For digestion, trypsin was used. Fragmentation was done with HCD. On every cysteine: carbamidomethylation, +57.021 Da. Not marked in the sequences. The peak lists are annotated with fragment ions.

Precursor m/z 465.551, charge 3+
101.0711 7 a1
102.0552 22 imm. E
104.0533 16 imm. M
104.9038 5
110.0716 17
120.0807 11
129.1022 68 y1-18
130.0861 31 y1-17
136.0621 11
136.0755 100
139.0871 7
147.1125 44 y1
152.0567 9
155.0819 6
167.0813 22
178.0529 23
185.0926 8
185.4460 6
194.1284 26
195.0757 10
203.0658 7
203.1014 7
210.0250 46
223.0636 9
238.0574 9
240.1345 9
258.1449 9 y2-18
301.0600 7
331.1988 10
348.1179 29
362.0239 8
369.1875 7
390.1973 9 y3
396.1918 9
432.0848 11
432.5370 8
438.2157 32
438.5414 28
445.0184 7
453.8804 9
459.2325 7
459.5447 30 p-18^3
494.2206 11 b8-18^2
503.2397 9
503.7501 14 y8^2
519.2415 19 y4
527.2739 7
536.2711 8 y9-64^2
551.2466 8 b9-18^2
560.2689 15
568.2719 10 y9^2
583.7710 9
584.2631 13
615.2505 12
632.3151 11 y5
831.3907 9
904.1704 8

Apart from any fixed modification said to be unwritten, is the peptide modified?
Yes. Reportable: oxidation on M6.

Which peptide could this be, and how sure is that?
QMERAM(+15.99)LENEK
Certainty: 90%
Close rivals: QM(+15.99)ERAMLENEK, probability 10%
The fragments leave the site open.

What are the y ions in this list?
y1, y3, y4, y5, y8 and y9.

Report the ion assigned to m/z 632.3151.
m/z 632.3151 corresponds to y5, i.e. the last 5 residues (LENEK), charge 1+.

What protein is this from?
Moesin (MSN, P26038), residues 317 to 327.